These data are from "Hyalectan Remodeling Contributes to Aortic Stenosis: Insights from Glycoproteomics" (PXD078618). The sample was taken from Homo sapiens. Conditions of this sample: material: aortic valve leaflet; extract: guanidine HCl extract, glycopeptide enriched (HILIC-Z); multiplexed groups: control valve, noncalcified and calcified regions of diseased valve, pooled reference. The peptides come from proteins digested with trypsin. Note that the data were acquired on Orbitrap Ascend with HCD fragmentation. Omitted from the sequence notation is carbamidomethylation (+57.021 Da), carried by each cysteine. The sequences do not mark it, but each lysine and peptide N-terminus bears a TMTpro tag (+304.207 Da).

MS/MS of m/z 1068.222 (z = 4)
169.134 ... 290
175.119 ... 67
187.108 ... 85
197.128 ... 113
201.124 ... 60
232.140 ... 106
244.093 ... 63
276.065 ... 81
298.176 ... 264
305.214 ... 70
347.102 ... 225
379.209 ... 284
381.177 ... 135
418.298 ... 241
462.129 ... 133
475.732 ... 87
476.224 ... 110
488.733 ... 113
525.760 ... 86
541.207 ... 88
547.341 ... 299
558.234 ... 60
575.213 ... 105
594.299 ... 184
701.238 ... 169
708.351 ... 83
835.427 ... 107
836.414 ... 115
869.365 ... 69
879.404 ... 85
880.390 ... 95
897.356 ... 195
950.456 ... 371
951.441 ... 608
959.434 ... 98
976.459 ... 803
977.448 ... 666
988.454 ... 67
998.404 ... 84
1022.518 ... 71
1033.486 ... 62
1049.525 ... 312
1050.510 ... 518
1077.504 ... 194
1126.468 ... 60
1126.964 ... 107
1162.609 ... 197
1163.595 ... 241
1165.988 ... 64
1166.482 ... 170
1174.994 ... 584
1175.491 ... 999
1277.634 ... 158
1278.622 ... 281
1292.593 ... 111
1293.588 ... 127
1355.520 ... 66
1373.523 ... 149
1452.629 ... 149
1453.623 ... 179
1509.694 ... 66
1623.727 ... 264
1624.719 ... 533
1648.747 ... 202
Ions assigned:
- 169.134: PV-CO internal
- 175.119: y1
- 197.128: PV internal
- 201.124: VT internal
- 232.140: y2
- 276.065: DC internal
- 298.176: PVT internal
- 305.214: tag ion
- 347.102: DCA internal
- 379.209: y3
- 381.177: PPGE internal
- 418.298: b1
- 462.129: DCAD internal
- 476.224: y4-NH3
- 488.733: y10(2+)
- 541.207: PPGEC internal
- 547.341: b2
- 594.299: y5
- 701.238: PPGECC internal
- 836.414: b4
- 879.404: y9
- 951.441: b5
- 959.434: y10-NH3
- 976.459: y10
- 1022.518: a6
- 1033.486: b6-NH3
- 1050.510: b6
- 1077.504: y11
- 1126.468: y21(2+)
- 1126.964: y21(2+) 13C
- 1163.595: b7
- 1165.988: y22-H2O(2+)
- 1166.482: y22-NH3(2+)
- 1174.994: y22(2+)
- 1175.491: y22(2+) 13C
- 1278.622: b8
- 1292.593: y13
- 1293.588: y13 13C
- 1452.629: y14
- 1453.623: y14 13C
- 1509.694: b10
- 1624.719: b11
- 1648.747: y16
Call: IECQ(deam)DVLDCADPVTPPGECCPVCSQTPGGGNTNFGR
ID confidence: 75%
Next best: IECQDVLDCADPVTPPGECCPVCSQTPGGGNTNFGR picked at isotope +1 [10%]
Deamidation and a 13C precursor both add about 1 Da.
Protein match: Collagen alpha-2(V) chain (COL5A2, P05997) | Residues: 74-109 | Measured neutral mass: 4268.859 Da